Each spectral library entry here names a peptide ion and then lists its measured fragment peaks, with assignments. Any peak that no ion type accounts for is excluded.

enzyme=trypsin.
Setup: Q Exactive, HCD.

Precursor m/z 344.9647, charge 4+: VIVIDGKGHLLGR
158.09 10 y1-NH3
167.09 7 int. GH-CO
175.12 51 y1
185.16 100 a2
186.12 18 int. GK
195.09 17 int. GH
213.16 20 b2
215.11 5 y2-NH3
223.15 8 int. HL-CO
232.14 23 y2
251.15 10 int. HL
298.19 6 y5++
308.17 13 int. GHL
326.70 7 y6++
380.20 6 int. GKGH
390.74 5 y7++
419.26 26 y8++
458.31 37 y4
467.76 5 y9-H2O++
468.26 5 y9-NH3++
476.77 23 y9++
533.31 8 y10++
595.37 25 y5
652.39 70 y6
837.51 11 y8
952.53 9 y9
Assignment confidence: 99%

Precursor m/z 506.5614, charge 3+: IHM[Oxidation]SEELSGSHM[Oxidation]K
129.10 100 y1-H2O
130.09 14 y1-NH3
147.11 17 y1
223.16 8 a2
230.15 7 y2-CH4SO
251.15 36 b2
282.12 7 int. GSH
294.15 15 y2
331.65 6 y6++
334.19 8 b3-CH4SO
367.21 9 y3-CH4SO
398.18 12 b3
431.20 9 y3
454.24 7 y4-CH4SO
485.21 6 b4
493.16 5 int. M[Oxidation]SEE
501.18 5 int. HM[Oxidation]SE
511.26 20 y5-CH4SO
575.26 16 y5
596.25 8 b5-H2O
598.29 45 y6-CH4SO
614.26 11 b5
662.29 29 y6
679.30 14 b6-CH4SO
711.38 8 y7-CH4SO
743.30 23 b6
Assignment confidence: 99%

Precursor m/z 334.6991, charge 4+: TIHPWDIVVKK
129.10 100 y1-H2O
130.09 12 y1-NH3
147.11 19 y1
159.09 7 imm(W)
187.14 10 a2
215.14 4 b2
257.20 6 y2-H2O
275.21 23 y2
352.20 9 b3
374.28 17 y3
473.34 11 y4
701.45 4 y6
750.35 4 b6
887.53 3 y7
Assignment confidence: 99%

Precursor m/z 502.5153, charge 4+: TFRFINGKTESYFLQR
120.08 100 imm(F)
136.08 65 imm(Y)
157.11 3 y1-H2O
158.09 5 y1-NH3
175.12 39 y1
186.12 5 int. GK
203.10 5 int. TE-CO
213.09 3 int. TE-H2O
221.13 15 a2
231.10 7 int. TE
233.16 9 int. FI-CO
242.15 7 int. LQ
249.12 4 b2
261.16 3 int. FI
268.14 5 b4-NH3++
286.15 16 y2-NH3
300.12 4 int. TES-H2O
318.13 4 int. TES
399.23 5 y3-NH3
405.22 12 b3
416.26 70 y3
524.30 5 b9-H2O++
533.30 4 b9++
552.29 8 b4
563.33 42 y4
637.38 7 a5
665.38 11 b5
726.39 3 y5
779.42 10 b6
813.43 4 y6
836.44 11 b7
964.54 7 b8
1043.51 3 y8
Assignment confidence: 99%